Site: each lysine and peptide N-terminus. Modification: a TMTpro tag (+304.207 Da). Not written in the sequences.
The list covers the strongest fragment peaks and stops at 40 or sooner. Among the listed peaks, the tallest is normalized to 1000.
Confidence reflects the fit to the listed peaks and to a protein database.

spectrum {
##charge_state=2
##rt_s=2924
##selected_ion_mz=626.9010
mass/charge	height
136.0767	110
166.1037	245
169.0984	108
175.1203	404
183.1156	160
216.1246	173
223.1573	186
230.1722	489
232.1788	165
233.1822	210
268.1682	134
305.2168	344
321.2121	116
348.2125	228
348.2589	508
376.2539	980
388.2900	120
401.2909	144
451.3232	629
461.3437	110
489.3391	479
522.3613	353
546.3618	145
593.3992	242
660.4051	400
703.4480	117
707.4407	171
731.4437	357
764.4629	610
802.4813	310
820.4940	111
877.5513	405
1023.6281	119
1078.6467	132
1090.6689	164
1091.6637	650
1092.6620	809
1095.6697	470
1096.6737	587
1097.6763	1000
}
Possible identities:
  AIGNAAK - 99%
Mods: only the fixed ones; Elemental formula: C43[13C]14H99N11[15N]4O15; Calculated mass: 1251.7796 Da; Precursor mass error: +6.2 ppm; Bonds covered: 6 of 6; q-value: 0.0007; Protein's organism: Mus musculus; Measured neutral mass: 1251.787 Da
Assigned peaks: {"305.2168": "tag ion", "348.2589": "a1", "376.2539": "b1", "451.3232": "y1", "461.3437": "a2", "489.3391": "b2", "522.3613": "y2", "546.3618": "b3", "593.3992": "y3", "660.4051": "b4", "703.4480": "a5", "707.4407": "y4", "731.4437": "b5", "764.4629": "y5", "802.4813": "b6", "877.5513": "y6"}

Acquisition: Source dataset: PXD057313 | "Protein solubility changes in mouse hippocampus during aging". Organism(s): Mus musculus. Experimental condition: run type: fraction series; material: hippocampus; fraction: 7. Digestion: trypsin. Measured on Orbitrap Exploris 480 (HCD).